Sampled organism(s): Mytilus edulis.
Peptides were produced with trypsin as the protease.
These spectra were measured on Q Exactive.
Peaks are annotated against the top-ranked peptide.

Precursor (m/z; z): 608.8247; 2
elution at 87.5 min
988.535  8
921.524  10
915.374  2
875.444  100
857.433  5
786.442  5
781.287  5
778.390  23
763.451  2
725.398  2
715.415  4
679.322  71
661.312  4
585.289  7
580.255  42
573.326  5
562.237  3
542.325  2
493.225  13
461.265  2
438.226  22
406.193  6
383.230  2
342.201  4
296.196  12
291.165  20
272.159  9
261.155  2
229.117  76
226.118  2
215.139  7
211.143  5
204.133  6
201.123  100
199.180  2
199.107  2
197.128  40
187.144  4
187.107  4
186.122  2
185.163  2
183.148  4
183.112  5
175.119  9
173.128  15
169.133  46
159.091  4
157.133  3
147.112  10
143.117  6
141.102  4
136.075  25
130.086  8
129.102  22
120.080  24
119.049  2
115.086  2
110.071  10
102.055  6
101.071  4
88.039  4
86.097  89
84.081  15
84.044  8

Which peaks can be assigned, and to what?
147.11 = y1 +K, 204.13 = y2 +G, 291.17 = y3 +S, 406.19 = y4 +D, 493.23 = y5 +S, 580.26 = y6 +S, 679.32 = y7 +V, 778.39 = y8 +V, 875.44 = y9 +P, 438.23 = y9^2+, 988.54 = y10 +L, 229.12 = b2 +DL, 342.20 = b3 +L, 129.10 = y1-H2O, 130.09 = y1-NH3, 186.12 = y2-H2O, 187.11 = y2-NH3, 661.31 = y7-H2O, 857.43 = y9-H2O, 88.04 = a1, 201.12 = a2, 169.13 = int PV-CO, 183.15 = int LP-CO, 197.13 = int PV, 211.14 = int LP, 296.20 = int PVV, 383.23 = int PVVS, 585.29 = int PVVSSD, 84.08 = imm. K-NH3, 86.10 = imm. L/I

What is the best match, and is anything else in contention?
DLLPVVSSDSGK
Estimated probability: 99%

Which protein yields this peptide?
HLCS (MEDL_61781, A0A8S3V5V8), residues 481 to 492.

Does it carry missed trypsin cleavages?
There are none.

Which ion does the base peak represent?
At m/z 875.444: y9, corresponding to the last 9 residues (PVVSSDSGK), charge 1+.

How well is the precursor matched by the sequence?
Theory gives m/z 608.8246; the error is then +0.1 ppm.